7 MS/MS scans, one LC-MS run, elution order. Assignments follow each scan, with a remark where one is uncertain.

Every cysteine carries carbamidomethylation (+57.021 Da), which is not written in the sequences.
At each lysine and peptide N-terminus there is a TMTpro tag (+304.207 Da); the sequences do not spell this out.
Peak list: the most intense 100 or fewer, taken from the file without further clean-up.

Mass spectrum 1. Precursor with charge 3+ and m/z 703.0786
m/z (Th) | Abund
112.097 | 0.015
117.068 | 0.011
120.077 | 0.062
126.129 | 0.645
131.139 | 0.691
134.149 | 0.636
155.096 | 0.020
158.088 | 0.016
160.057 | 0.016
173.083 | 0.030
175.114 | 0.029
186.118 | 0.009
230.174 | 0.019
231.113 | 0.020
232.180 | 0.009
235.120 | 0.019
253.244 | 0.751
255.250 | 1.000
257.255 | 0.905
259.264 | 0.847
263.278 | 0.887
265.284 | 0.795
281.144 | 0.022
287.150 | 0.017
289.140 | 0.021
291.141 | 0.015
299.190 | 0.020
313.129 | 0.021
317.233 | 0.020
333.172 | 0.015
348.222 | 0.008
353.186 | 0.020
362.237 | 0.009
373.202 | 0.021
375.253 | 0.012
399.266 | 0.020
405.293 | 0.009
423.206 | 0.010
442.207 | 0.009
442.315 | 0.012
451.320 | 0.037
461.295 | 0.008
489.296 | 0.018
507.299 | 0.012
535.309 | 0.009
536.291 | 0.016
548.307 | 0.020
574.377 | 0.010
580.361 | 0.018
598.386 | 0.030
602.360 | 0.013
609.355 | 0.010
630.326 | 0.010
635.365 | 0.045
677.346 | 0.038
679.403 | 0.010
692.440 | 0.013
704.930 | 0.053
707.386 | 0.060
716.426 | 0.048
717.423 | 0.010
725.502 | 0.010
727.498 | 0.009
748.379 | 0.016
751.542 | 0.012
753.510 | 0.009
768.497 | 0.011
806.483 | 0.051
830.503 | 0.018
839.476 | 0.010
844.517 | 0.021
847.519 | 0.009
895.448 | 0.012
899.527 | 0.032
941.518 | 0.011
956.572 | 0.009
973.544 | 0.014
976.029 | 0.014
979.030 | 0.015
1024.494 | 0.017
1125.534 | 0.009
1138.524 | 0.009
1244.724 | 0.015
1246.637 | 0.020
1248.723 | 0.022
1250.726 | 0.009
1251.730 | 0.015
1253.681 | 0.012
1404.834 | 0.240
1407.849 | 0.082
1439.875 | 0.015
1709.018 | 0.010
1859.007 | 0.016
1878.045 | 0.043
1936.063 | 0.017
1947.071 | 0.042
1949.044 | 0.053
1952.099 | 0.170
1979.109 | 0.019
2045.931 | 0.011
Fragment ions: 451.320 -> y1, 442.315 -> y2^2, 548.307 -> b2, 677.346 -> b3, 748.379 -> b4, 895.448 -> b5, 1024.494 -> b6, 1125.534 -> b7, 598.386 -> y5-NH3^2, 126.129 -> reporter ion, 131.139 -> reporter ion, 134.149 -> reporter ion
Hits: {"DQEAFETVKK": "good"}
PTMs: only the fixed ones | Theoretical neutral mass: 2106.2143 Da | Residues the ladder does not order: D1-Q2

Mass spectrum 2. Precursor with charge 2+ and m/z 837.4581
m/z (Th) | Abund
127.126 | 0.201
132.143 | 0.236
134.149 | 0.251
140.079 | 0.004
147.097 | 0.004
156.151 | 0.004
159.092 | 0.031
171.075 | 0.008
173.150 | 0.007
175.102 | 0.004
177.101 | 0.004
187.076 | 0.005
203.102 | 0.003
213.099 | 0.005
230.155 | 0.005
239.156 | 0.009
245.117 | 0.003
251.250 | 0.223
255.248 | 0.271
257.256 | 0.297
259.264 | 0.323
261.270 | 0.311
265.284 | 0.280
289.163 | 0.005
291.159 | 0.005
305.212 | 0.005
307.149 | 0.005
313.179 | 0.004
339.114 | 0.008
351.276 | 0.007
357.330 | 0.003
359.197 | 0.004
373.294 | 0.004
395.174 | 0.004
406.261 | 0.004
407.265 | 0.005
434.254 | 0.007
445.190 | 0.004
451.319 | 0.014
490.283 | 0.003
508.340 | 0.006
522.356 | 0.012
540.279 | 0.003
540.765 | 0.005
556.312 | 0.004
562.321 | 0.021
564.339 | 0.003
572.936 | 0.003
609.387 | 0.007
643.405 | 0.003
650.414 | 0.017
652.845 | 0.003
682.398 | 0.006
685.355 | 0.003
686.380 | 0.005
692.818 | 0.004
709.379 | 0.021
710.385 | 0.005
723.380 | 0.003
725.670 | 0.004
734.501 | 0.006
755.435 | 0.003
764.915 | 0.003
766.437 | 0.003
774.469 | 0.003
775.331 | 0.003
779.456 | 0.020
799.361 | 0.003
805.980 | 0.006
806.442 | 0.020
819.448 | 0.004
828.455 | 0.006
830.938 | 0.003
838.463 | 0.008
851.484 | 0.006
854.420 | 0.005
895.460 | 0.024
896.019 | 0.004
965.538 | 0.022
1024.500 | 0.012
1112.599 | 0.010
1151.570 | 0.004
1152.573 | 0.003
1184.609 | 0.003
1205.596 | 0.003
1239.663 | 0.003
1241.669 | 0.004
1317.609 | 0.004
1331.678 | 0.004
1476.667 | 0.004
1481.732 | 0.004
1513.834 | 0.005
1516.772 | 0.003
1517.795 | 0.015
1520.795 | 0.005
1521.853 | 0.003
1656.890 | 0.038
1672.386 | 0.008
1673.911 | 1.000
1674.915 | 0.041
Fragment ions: 451.319 -> y1, 522.356 -> y2, 650.414 -> y3, 779.456 -> y4, 965.538 -> y5, 1112.599 -> y6, 434.254 -> b1, 709.379 -> b3, 895.460 -> b4, 1024.500 -> b5, 1205.596 -> b7-H2O, 406.261 -> a1, 828.455 -> p-H2O^2, 1673.911 -> p, 159.092 -> imm(W), 305.212 -> intact tag, 127.126 -> reporter ion, 132.143 -> reporter ion, 134.149 -> reporter ion, 710.385 -> b3 isotope, 1674.915 -> p isotope
Hits: {"EQFWEQAK": "good"}
PTMs: only the fixed ones | Theoretical neutral mass: 1672.9070 Da | Residues the ladder does not order: none

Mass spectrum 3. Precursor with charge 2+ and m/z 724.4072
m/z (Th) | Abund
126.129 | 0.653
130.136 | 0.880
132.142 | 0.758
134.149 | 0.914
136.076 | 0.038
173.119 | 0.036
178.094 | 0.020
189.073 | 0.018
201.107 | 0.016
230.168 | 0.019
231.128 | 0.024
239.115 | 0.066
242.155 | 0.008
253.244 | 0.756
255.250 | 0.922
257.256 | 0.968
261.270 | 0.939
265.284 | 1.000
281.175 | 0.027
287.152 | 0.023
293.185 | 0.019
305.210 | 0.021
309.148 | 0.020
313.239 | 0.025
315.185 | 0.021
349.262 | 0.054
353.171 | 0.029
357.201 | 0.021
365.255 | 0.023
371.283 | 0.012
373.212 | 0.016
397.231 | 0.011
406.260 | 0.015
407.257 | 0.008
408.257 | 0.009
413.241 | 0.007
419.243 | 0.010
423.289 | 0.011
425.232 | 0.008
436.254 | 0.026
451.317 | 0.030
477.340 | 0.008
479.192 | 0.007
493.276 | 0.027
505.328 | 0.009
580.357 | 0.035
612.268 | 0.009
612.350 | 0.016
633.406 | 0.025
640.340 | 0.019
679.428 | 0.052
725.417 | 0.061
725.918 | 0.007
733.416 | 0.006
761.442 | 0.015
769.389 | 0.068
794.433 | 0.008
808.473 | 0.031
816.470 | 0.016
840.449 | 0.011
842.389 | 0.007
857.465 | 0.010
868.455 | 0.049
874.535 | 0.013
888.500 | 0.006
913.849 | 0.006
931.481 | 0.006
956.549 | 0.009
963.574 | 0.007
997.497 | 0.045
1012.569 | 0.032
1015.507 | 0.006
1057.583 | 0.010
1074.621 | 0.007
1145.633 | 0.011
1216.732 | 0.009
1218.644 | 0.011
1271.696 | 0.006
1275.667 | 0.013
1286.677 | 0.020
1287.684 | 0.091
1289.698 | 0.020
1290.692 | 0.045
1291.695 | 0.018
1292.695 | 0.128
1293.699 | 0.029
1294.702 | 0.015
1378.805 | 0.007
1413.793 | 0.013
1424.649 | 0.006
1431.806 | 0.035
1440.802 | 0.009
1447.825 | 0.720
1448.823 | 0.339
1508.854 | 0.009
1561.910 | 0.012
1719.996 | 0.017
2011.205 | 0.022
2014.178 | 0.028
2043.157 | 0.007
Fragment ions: 451.317 -> y1, 580.357 -> y2, 679.428 -> y3, 808.473 -> y4, 1012.569 -> y6, 436.254 -> b1, 493.276 -> b2, 640.340 -> b3, 769.389 -> b4, 868.455 -> b5, 997.497 -> b6, 408.257 -> a1, 612.350 -> a3, 126.129 -> reporter ion, 130.136 -> reporter ion, 132.142 -> reporter ion, 134.149 -> reporter ion
Hits: {"MGFEVEK": "good"}
PTMs: only the fixed ones | Theoretical neutral mass: 1446.8038 Da | Residues the ladder does not order: none

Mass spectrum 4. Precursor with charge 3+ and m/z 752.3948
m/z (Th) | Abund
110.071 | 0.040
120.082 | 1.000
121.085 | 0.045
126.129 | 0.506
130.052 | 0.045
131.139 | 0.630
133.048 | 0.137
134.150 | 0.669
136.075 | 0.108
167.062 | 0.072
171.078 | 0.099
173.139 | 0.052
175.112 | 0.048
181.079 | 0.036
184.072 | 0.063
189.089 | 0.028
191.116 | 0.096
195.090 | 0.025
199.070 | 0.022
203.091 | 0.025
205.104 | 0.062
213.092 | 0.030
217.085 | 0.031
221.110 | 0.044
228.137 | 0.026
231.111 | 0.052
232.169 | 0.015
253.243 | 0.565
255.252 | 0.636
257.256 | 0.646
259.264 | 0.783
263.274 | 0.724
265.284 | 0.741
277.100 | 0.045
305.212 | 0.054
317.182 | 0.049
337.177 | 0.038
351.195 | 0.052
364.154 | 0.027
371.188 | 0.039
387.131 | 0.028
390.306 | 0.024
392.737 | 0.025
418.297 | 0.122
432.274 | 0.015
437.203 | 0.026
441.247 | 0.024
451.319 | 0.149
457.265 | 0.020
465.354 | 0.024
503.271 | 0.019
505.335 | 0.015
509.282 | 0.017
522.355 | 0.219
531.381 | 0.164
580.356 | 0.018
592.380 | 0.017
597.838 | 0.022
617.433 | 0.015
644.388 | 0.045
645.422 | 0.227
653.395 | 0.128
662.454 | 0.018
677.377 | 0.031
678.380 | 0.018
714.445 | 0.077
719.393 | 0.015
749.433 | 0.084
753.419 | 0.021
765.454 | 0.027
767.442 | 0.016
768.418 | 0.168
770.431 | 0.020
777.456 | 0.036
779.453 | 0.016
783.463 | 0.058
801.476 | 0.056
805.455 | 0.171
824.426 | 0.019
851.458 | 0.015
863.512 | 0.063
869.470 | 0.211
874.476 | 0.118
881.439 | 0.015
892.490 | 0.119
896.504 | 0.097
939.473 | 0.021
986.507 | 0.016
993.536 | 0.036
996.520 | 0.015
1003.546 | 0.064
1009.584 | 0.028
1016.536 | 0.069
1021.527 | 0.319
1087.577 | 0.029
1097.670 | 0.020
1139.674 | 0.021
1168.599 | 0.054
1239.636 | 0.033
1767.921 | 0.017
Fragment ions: 451.319 -> y1, 522.355 -> y2, 653.395 -> y3, 768.418 -> y4, 869.470 -> y5, 1016.536 -> y6, 1087.577 -> y7, 418.297 -> b1, 531.381 -> b2, 645.422 -> b3, 805.455 -> b4, 892.490 -> b5, 1021.527 -> b6, 1168.599 -> b7, 1239.636 -> b8, 505.335 -> y2-NH3, 851.458 -> y5-H2O, 874.476 -> b5-H2O, 390.306 -> a1, 617.433 -> a3, 777.456 -> a4, 993.536 -> a6, 120.082 -> imm(F), 305.212 -> intact tag, 126.129 -> reporter ion, 131.139 -> reporter ion, 134.150 -> reporter ion, 121.085 -> imm(F) isotope
Hits: {"LLNCSEFAFTDMAK": "firm"}
PTMs: only the fixed ones | Theoretical neutral mass: 2254.1623 Da | Residues the ladder does not order: none

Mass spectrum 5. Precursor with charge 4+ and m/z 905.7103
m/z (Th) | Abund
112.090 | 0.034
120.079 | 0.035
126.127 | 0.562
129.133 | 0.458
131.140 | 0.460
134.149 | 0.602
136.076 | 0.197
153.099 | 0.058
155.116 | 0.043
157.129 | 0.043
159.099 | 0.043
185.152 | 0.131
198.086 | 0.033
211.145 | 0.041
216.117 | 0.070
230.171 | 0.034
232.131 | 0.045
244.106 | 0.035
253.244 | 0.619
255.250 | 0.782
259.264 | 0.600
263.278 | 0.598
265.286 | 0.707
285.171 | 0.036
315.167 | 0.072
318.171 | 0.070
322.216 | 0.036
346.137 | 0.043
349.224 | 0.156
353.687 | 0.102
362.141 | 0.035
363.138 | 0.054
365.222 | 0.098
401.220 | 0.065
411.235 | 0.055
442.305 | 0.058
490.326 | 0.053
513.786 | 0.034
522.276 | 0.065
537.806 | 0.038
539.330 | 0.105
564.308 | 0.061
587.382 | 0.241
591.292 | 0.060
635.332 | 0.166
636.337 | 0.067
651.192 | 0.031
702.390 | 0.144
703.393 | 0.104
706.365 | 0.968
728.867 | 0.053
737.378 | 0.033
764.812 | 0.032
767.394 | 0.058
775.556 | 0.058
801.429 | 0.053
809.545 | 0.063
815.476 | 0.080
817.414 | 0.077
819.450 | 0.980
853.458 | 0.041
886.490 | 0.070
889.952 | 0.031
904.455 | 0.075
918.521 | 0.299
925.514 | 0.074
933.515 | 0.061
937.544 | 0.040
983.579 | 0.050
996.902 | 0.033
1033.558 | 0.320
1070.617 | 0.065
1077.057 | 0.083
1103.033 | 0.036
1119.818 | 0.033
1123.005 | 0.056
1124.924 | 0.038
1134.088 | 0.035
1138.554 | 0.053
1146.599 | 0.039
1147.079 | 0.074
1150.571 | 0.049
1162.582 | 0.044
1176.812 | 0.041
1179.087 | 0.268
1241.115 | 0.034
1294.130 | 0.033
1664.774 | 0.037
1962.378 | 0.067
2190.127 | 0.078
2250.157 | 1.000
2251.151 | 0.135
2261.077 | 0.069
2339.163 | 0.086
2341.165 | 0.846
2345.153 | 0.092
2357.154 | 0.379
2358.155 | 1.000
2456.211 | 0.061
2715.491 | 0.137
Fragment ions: 539.330 -> y5, 702.390 -> y6, 817.414 -> y7, 1138.554 -> y10, 2357.154 -> y18, 1179.087 -> y18^2, 2456.211 -> y19, 1294.130 -> y20^2, 635.332 -> b4, 706.365 -> b5, 819.450 -> b6, 918.521 -> b7, 1033.558 -> b8, 925.514 -> b13^2, 2339.163 -> y18-H2O, 1147.079 -> y18-CH4SO^2, 801.429 -> b6-H2O, 1146.599 -> b9-H2O, 587.382 -> int(PGK), 120.079 -> imm(F), 136.076 -> imm(Y), 126.127 -> reporter ion, 129.133 -> reporter ion, 131.140 -> reporter ion, 134.149 -> reporter ion, 636.337 -> b4 isotope, 703.393 -> y6 isotope, 2358.155 -> y18 isotope
Hits: {"SGDAAIVDMVPGKPM(+15.99)CVESFSDYPPLGR": "good"}
PTMs: oxidation on M15 | Theoretical neutral mass: 3618.8018 Da | Residues the ladder does not order: S1-A4, P11-K13, P14-E18, S19-S21, P24-R28

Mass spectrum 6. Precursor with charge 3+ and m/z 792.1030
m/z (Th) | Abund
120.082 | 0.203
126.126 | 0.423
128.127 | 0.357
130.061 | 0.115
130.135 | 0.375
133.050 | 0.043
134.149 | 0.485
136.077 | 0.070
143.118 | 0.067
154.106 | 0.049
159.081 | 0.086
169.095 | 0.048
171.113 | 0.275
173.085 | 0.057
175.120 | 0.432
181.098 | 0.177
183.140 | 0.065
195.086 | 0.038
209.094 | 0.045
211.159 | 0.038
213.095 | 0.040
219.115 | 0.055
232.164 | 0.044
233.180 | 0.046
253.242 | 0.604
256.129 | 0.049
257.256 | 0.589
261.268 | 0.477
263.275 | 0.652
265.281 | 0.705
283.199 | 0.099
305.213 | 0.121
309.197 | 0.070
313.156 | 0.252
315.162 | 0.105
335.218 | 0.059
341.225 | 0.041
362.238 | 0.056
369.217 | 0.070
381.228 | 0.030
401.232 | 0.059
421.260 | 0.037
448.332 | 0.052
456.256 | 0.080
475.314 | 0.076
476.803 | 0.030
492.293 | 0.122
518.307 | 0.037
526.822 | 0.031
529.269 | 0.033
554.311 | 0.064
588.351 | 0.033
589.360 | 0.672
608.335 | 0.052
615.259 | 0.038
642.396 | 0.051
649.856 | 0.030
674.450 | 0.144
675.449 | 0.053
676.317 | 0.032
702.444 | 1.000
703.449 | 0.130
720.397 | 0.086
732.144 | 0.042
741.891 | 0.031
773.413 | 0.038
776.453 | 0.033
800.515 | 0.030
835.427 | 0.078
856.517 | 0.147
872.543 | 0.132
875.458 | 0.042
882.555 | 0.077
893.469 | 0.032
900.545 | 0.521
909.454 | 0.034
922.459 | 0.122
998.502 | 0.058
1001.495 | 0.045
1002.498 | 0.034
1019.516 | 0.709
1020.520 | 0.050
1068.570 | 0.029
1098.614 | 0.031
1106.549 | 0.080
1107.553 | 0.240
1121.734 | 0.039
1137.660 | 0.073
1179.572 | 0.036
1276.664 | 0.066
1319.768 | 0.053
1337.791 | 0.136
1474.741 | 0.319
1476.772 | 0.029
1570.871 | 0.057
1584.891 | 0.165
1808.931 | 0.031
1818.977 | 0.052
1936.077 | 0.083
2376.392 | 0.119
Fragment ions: 175.120 -> y1, 421.260 -> y3, 492.293 -> y4, 720.397 -> y6, 835.427 -> y7, 922.459 -> y8, 1019.516 -> y9, 1106.549 -> y10, 1276.664 -> y12, 1474.741 -> y14, 893.469 -> y17^2, 362.238 -> b1, 475.314 -> b2, 589.360 -> b3, 702.444 -> b4, 900.545 -> b6, 1001.495 -> y9-H2O, 998.502 -> y19-NH3^2, 1137.660 -> b9-H2O, 1337.791 -> b11-H2O, 674.450 -> a4, 256.129 -> int(PTG), 120.082 -> imm(F), 305.213 -> intact tag, 126.126 -> reporter ion, 128.127 -> reporter ion, 130.135 -> reporter ion, 134.149 -> reporter ion, 675.449 -> a4 isotope, 703.449 -> b4 isotope, 1002.498 -> y9-H2O isotope, 1020.520 -> y9 isotope
Hits: {"GINLPTPTGLSPSDLDAFVR": "firm"}
PTMs: only the fixed ones | Theoretical neutral mass: 2373.2865 Da | Residues the ladder does not order: P5-T6, P7-T8, G9-L10, L15-D16, F18-V19

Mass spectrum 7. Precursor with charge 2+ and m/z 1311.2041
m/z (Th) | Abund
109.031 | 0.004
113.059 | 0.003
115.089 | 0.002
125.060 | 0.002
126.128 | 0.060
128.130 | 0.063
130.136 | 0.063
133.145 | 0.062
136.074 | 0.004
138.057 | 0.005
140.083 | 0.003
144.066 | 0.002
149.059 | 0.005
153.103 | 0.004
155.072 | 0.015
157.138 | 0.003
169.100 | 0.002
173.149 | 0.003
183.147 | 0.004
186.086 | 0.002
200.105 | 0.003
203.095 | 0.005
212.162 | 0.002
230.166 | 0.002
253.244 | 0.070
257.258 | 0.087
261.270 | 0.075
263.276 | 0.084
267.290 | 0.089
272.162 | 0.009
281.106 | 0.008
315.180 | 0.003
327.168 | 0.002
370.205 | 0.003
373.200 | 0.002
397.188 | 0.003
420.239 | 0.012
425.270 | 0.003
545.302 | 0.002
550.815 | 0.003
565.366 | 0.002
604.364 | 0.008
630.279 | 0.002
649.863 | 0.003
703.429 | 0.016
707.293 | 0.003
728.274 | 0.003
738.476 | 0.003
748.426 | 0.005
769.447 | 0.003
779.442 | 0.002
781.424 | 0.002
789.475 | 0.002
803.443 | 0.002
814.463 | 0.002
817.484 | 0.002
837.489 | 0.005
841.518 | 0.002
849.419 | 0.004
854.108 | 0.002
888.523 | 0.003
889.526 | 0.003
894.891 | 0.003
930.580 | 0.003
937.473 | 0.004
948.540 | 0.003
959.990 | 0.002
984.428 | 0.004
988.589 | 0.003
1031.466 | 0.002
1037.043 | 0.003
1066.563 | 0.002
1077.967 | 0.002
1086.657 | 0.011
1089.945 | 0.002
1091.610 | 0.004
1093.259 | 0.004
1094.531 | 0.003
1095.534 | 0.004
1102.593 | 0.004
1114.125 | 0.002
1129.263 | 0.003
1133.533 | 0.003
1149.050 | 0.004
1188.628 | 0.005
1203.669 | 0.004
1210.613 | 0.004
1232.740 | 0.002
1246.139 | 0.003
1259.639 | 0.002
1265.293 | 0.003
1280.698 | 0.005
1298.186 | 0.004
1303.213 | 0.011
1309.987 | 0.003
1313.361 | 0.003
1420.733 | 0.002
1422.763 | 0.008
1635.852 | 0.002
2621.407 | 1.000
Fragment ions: 545.302 -> y5, 1210.613 -> y12, 1420.733 -> y14, 959.990 -> y19^2, 420.239 -> b1, 604.364 -> b3, 703.429 -> b4, 817.484 -> b5, 888.523 -> b6, 1086.657 -> b8, 1280.698 -> b10-H2O, 789.475 -> a5, 2621.407 -> p, 136.074 -> imm(Y), 126.128 -> reporter ion, 128.130 -> reporter ion, 130.136 -> reporter ion, 133.145 -> reporter ion, 889.526 -> b6 isotope
Hits: {"DALVNAVVDPLSAYSSAVSSVPR": "tentative"}

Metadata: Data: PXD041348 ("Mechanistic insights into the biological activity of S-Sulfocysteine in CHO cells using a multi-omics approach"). Sample source (organism): Cricetulus griseus. Recorded for this sample: run type: fraction series; strain: CHO-K1 GS; material: cells; extract: tryptic peptides, high pH reversed-phase fraction; fraction: fraction 3. For digestion, trypsin was used. MS/MS acquired on timsTOF Pro.